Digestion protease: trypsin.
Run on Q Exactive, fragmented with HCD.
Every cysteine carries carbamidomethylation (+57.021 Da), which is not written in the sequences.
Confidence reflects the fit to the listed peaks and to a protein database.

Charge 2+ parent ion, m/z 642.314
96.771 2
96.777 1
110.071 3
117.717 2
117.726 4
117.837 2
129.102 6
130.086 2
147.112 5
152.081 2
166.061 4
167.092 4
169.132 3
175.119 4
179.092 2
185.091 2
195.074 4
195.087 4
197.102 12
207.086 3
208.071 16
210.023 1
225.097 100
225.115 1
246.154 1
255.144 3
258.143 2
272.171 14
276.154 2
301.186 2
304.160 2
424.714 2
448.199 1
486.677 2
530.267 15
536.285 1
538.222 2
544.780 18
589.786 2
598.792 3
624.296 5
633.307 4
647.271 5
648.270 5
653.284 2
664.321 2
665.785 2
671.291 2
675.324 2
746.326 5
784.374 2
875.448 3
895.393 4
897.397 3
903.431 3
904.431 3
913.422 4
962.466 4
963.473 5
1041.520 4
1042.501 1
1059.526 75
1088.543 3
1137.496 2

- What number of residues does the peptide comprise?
  Residues: 12.

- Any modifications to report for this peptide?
  None.

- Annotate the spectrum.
  imm H (110.07) | y1-H2O (129.10) | y1-NH3 (130.09) | y1 (147.11) | internal-PS (185.09) | a2 (197.10) | b2-H2O (207.09) | b2 (225.10) | y2-H2O (258.14) | y2 (276.15) | b9^2 (448.20) | y10^2 (530.27) | b5 (538.22) | y11-H2O^2 (589.79) | y11^2 (598.79) | prec-H2O^2 (633.31) | y8 (875.45) | b9 (895.39) | y9 (962.47) | y9 13C (963.47) | y10-H2O (1041.52) | y10-NH3 (1042.50) | y10 (1059.53) | b11 (1137.50)

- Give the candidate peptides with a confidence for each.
  SHPSEGTQALEK
Conf.: 99%
Competing matches: none close

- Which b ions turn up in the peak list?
  b2, b5, b9 and b11.

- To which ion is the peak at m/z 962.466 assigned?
  m/z 962.466 corresponds to y9, i.e. the last 9 residues (SEGTQALEK), charge 1+.